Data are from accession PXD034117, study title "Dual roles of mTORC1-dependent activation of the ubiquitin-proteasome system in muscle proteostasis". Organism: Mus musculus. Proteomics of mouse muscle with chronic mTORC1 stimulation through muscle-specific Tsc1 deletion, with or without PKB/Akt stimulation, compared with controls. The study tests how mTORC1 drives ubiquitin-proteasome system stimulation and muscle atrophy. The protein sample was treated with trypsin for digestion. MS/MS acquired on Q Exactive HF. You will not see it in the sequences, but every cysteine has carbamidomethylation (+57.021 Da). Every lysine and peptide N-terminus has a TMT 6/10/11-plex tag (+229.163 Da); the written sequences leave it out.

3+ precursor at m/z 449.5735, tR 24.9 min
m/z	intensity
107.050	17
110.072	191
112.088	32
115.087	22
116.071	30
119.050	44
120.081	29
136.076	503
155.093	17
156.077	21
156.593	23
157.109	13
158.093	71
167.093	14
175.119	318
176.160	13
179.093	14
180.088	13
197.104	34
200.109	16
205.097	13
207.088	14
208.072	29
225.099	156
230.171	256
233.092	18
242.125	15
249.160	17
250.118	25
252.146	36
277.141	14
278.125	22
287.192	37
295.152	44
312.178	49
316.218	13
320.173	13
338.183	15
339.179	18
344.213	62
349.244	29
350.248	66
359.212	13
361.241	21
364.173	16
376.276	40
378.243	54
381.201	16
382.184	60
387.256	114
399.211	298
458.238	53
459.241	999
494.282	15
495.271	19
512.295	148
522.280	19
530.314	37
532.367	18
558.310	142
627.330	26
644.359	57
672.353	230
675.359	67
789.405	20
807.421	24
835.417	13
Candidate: GGDVNYLSHR, probability 0.99
Modified residues: only the fixed ones
Molecular formula: C55[13C]4H92N17[15N]O18
Matched intensity: 81%
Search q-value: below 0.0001
Organism: Mus musculus
Order taken from the database: none
Peak assignments: 175.12 = y1+; 312.18 = y2+; 156.59 = y2++; 399.21 = y3+; 200.11 = y3++; 512.30 = y4+; 675.36 = y5+; 338.18 = y5++; 789.41 = y6+; 287.19 = b1+; 344.21 = b2+; 459.24 = b3+; 558.31 = b4+; 672.35 = b5+; 835.42 = b6+; 157.11 = y1-H2O+; 158.09 = y1-NH3+; 295.15 = y2-NH3+; 381.20 = y3-H2O+; 382.18 = y3-NH3+; 494.28 = y4-H2O+; 495.27 = y4-NH3+; 316.22 = a2+; 530.31 = a4+; 644.36 = a5+; 807.42 = a6+; 197.10 = SH-CO internal; 207.09 = SH-H2O internal; 225.10 = SH internal; 110.07 = immonium H; 112.09 = immonium R-NH3; 136.08 = immonium Y; 230.17 = tag ion